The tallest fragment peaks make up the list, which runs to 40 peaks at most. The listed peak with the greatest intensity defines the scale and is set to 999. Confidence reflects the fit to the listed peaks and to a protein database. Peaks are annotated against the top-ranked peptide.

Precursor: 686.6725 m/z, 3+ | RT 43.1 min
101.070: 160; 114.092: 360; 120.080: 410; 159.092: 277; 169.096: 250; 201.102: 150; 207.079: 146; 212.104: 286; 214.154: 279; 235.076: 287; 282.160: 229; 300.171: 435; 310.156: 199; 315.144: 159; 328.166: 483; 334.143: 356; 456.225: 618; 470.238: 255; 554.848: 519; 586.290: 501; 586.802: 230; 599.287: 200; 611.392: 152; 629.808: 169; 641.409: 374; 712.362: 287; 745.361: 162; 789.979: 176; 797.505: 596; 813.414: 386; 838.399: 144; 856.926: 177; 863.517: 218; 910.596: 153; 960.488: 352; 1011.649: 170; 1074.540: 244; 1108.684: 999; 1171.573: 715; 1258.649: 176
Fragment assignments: y4 at 470.238; y5 +E at 599.287; y6 +L at 712.362; y7 +T at 813.414; y8 +F at 960.488; y9 +N at 1074.540; y10 +P at 1171.573; y10++ at 586.290; y11++ +S at 629.808; y14++ +GSS at 745.361; b2 +(ac)-VW at 328.166; b3 +Q at 456.225; y16-H2O++ at 856.926; b2-H2O at 310.156; a1 at 114.092; a2 at 300.171; int. PN at 212.104; int. WQ at 315.144; Imm-Q at 101.070; Imm-F at 120.080; Imm-W at 159.092
Possible sequences:
1. (ac)-VWQLGSSSPNFTLEGHEK (near certain)
PTMs: acetylation on the N-terminus | Elemental formula: C92H136N24O30 | Precursor mass error: +5.0 ppm | Backbone bonds with an ion: 11 of 17 | Order not shown by the fragments: V1-W2, G5-S7, G15-K18

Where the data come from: Material from Homo sapiens was analysed. Digest: trypsin. Ion dissociation was performed by HCD.